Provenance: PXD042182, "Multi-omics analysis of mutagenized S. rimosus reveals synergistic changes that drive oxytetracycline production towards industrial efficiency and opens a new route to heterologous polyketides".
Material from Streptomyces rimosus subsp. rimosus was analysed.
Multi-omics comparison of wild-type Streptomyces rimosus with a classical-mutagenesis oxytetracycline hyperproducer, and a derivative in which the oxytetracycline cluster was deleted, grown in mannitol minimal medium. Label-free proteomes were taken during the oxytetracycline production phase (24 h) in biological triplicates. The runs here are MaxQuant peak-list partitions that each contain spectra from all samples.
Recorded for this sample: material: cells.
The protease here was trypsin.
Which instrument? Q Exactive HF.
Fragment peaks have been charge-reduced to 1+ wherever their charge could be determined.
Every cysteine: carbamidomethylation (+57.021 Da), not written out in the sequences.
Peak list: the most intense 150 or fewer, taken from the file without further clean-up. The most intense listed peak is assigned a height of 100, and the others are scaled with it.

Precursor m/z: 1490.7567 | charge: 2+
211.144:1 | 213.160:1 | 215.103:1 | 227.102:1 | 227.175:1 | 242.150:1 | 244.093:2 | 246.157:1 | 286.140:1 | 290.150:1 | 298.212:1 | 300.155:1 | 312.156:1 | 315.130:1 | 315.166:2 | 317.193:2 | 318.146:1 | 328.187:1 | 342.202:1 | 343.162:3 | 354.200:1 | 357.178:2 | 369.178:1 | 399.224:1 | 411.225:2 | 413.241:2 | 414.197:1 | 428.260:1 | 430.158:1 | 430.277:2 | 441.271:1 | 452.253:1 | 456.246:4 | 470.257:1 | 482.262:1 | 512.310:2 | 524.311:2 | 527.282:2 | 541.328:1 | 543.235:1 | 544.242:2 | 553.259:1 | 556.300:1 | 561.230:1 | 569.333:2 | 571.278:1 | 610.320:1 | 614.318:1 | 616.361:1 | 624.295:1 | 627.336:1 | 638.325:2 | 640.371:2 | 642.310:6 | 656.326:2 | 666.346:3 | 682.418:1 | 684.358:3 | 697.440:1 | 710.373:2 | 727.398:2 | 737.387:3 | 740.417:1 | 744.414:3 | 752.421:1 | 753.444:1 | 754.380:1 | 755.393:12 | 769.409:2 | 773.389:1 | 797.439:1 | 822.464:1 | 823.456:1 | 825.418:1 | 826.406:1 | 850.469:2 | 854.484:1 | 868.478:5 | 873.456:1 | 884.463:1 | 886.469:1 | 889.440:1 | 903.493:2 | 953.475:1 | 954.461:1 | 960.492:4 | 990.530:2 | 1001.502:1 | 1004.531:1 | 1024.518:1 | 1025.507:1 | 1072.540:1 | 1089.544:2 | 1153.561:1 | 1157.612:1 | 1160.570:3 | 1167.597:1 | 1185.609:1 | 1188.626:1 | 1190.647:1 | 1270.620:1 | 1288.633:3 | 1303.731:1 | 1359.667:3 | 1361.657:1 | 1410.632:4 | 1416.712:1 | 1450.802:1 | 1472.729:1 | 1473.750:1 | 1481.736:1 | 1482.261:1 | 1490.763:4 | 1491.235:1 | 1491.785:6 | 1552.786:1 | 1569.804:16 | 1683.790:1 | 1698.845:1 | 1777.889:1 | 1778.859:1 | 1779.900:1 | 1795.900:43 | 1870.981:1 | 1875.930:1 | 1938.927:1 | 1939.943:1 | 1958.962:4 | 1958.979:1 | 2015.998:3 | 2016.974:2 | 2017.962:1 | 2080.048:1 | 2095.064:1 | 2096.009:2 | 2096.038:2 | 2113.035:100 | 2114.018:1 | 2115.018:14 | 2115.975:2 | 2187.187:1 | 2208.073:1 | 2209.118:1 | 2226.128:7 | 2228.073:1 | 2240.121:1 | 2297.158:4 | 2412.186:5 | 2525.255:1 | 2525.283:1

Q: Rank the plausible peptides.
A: {"GADVLLDALPGYPEPLAQAESEQWLAAR": "99%"}

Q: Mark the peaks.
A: [(211.144, "LP internal"), (213.160, "VL internal"), (215.103, "DV internal"), (227.102, "PE internal"), (227.175, "LL internal"), (244.093, "b(3)"), (246.157, "y(2)"), (286.140, "ADV internal"), (300.155, "LDA internal"), (315.166, "a(4)"), (317.193, "y(3)"), (318.146, "PGY internal"), (328.187, "DVL internal"), (342.202, "LLD internal"), (343.162, "b(4)"), (399.224, "ADVL internal"), (411.225, "EPLA internal"), (413.241, "LLDA internal"), (430.277, "y(4)"), (441.271, "DVLL internal"), (456.246, "b(5)"), (544.242, "PGYPE internal"), (569.333, "b(6)"), (610.320, "PLAQAE internal"), (616.361, "y(5)"), (666.346, "b(7)-18"), (684.358, "b(7)"), (727.398, "a(8)"), (737.387, "b(8)-18"), (744.414, "y(6)"), (755.393, "b(8)"), (850.469, "b(9)-18"), (868.478, "b(9)"), (873.456, "y(7)"), (889.440, "y(16)-18(2+)"), (960.492, "y(8)"), (1089.544, "y(9)"), (1160.570, "y(10)"), (1167.597, "b(12)-18"), (1185.609, "b(12)"), (1270.620, "y(11)-18"), (1288.633, "y(11)"), (1359.667, "y(12)"), (1490.763, "precursor(2+)"), (1552.786, "y(14)-17"), (1569.804, "y(14)"), (1698.845, "y(15)"), (1777.889, "y(16)-18"), (1778.859, "y(16)-17"), (1795.900, "y(16)"), (1958.962, "y(17)"), (2015.998, "y(18)"), (2096.009, "y(19)-17"), (2113.035, "y(19)"), (2226.128, "y(20)"), (2297.158, "y(21)"), (2412.186, "y(22)"), (2525.283, "y(23)")]

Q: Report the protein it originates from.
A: Uncharacterized protein (SRIMR7_31620, A0ABY3ZAB8), residues 310 to 337.

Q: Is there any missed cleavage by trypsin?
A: Zero.

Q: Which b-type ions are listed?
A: b3, b4, b5, b6, b7, b8, b9 and b12.